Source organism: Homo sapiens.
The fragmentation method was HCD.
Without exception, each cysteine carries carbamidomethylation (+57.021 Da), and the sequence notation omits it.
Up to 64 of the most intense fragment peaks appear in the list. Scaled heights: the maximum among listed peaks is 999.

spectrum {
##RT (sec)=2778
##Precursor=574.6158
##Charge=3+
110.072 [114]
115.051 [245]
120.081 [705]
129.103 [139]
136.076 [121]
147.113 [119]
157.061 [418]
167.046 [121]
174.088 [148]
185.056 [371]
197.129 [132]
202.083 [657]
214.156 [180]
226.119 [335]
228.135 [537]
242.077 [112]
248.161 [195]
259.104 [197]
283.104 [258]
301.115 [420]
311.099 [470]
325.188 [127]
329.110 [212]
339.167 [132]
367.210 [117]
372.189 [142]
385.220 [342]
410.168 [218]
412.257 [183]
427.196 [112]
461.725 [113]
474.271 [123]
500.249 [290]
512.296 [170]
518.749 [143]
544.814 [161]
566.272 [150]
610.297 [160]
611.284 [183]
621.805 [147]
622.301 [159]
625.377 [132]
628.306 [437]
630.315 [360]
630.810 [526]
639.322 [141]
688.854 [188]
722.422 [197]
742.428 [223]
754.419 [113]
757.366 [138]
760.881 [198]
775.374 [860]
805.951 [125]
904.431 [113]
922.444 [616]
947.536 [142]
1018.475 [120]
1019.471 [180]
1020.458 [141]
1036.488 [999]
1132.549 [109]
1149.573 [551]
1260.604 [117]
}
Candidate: SNGSVQINFFQDHTK 99%
Mods: none | Mass error: +5.0 ppm | Intensity explained: 66% | Protein match: Serine/threonine-protein kinase PLK1 (PLK1, P53350) | Precursor neutral mass: 1720.826 Da | Residues whose order the peaks leave open: S1-N2
Interpreted peaks:
110.07: immonium H
120.08: immonium F
129.10: y1-H2O
147.11: y1
174.09: a2
185.06: b2-NH3
202.08: b2
228.14: int(VQ)
242.08: b3-NH3
248.16: y2
259.10: b3
329.11: b4-NH3
367.21: y3-H2O
372.19: int(GSVQ)
385.22: y3
427.20: b5-H2O
461.73: y7^2+
500.25: y4
518.75: y8^2+
610.30: y5-H2O
611.28: y5-NH3
628.31: y5
630.32: y10-H2O^2+
630.81: y10-NH3^2+
639.32: y10^2+
688.85: y11^2+
757.37: y6-H2O
760.88: y13^2+
775.37: y6
904.43: y7-H2O
922.44: y7
1018.48: y8-H2O
1036.49: y8
1132.55: y9-NH3
1149.57: y9
1260.60: y10-NH3